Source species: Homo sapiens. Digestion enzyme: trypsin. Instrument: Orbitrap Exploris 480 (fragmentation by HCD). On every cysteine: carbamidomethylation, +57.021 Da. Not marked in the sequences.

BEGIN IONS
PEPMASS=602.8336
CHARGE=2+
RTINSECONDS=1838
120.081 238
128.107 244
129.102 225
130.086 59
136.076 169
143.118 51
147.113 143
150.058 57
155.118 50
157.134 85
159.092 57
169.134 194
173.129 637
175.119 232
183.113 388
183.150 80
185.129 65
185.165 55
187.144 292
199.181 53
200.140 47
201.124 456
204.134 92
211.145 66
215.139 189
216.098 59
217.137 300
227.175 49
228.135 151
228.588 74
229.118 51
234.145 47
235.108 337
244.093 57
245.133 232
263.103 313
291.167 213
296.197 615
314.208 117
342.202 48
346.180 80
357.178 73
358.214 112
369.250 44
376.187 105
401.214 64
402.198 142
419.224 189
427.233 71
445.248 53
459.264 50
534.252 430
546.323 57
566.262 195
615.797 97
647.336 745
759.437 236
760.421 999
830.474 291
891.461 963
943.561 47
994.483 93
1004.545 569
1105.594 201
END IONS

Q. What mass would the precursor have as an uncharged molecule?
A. That works out to 1203.653 Da: (m/z − 1.00728) × 2.

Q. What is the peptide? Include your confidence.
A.
  VTLMLLDQSGK, 99%

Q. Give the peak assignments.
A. 147.113 y1 +K | 204.134 y2 +G | 291.167 y3 +S | 419.224 y4 +Q | 534.252 y5 +D | 647.336 y6 +L | 760.421 y7 +L | 891.461 y8 +M | 1004.545 y9 +L | 1105.594 y10 +T | 201.124 b2 +VT | 314.208 b3 +L | 445.248 b4 +M | 129.102 y1-H2O | 130.086 y1-NH3 | 401.214 y4-H2O | 402.198 y4-NH3 | 183.113 b2-H2O | 296.197 b3-H2O | 427.233 b4-H2O | 173.129 a2 | 187.144 internal-TL-CO | 199.181 internal-LL-CO | 215.139 internal-TL | 216.098 internal-QS | 217.137 internal-LM-CO | 227.175 internal-LL | 229.118 internal-LD | 244.093 internal-DQ | 245.133 internal-LM | 342.202 internal-LLD | 346.180 internal-TLM | 357.178 internal-LDQ | 358.214 internal-LML | 459.264 internal-TLML

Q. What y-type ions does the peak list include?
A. y1, y2, y3, y4, y5, y6, y7, y8, y9 and y10.

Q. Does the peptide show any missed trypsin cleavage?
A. None were missed.

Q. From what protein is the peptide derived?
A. TNF receptor-associated factor 5 (TRAF5, O00463), residues 482 to 492.

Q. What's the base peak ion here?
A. mz=760.421; ion=y7; description=the last 7 residues (LLDQSGK), charge 1+